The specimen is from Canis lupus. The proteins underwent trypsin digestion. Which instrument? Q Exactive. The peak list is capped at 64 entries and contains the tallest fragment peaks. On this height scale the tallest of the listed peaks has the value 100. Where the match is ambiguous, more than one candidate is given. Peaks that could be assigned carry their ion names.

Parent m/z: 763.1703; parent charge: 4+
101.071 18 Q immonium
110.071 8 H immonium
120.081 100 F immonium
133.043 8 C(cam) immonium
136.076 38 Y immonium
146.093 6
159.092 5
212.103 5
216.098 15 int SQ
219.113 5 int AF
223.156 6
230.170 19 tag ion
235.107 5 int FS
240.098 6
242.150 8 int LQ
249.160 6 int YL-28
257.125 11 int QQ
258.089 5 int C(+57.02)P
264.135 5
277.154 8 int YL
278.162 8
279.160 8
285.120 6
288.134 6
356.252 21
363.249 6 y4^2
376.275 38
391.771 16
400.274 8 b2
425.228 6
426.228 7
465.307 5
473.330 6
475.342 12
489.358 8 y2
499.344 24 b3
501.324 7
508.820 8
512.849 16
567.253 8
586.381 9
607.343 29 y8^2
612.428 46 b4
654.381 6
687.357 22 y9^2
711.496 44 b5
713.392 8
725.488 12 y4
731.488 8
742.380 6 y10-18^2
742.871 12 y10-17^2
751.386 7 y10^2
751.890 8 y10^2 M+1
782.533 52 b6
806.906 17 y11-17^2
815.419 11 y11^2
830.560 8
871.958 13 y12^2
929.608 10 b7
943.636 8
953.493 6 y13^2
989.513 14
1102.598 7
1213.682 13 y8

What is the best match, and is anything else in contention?
(+229.16)-GLVLVAFSQYLQQC(+57.02)PFEDHVK(+229.16)L
Conf.: high

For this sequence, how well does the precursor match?
The m/z calculates to 763.1701, so the error is +0.3 ppm.